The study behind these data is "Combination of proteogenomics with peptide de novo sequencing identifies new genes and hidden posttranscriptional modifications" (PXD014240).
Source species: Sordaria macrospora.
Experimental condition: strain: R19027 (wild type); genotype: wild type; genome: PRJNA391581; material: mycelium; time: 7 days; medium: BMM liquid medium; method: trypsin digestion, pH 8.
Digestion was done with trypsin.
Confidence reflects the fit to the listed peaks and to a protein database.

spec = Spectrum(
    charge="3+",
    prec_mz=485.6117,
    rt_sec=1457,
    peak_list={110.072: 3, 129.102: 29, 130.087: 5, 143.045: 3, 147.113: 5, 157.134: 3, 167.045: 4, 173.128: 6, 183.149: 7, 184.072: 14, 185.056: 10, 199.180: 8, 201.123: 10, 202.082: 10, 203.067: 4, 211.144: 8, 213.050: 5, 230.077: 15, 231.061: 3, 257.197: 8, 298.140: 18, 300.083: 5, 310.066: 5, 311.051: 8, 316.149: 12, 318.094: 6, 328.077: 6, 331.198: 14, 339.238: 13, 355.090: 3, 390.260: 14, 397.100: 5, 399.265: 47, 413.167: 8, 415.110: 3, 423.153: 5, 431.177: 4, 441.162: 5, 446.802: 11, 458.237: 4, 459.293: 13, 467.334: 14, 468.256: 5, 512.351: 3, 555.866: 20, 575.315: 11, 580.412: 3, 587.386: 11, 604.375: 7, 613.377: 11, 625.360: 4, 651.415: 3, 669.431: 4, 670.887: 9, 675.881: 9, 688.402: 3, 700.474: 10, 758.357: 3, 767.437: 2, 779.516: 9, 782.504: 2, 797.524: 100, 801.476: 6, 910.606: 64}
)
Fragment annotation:
* 147.113 = y1
* 331.198 = y3
* 459.293 = y4
* 587.386 = y5
* 700.474 = y6
* 797.524 = y7
* 399.265 = y7^2
* 910.606 = y8
* 512.351 = y9^2
* 555.866 = y10^2
* 613.377 = y11^2
* 670.887 = y12^2
* 230.077 = b2
* 129.102 = y1-H2O
* 130.087 = y1-NH3
* 779.516 = y7-H2O
* 390.260 = y7-H2O^2
* 446.802 = y8-H2O^2
* 604.375 = y11-H2O^2
* 213.050 = b2-NH3
* 328.077 = b3-NH3
* 415.110 = b4-NH3
* 202.082 = a2
* 173.128 = SI-CO internal
* 183.149 = LP-CO internal
* 185.056 = DS-H2O internal
* 201.123 = SI internal
* 203.067 = DS internal
* 211.144 = LP internal
* 231.061 = DD internal
* 257.197 = KK internal
* 298.140 = DSI-H2O internal
* 300.083 = DDS-H2O internal
* 316.149 = DSI internal
* 318.094 = DDS internal
* 339.238 = PLK internal
* 431.177 = DDSI internal
* 467.334 = PLKK internal
* 651.415 = PLKKPS internal
Candidate: NDDSILPLKKPSK (99%)
Calculated mass: 1453.8140 Da
Error: -0.5 ppm
Intensity explained: 81%
Bonds covered: 11 of 12
Measured neutral mass: 1453.813 Da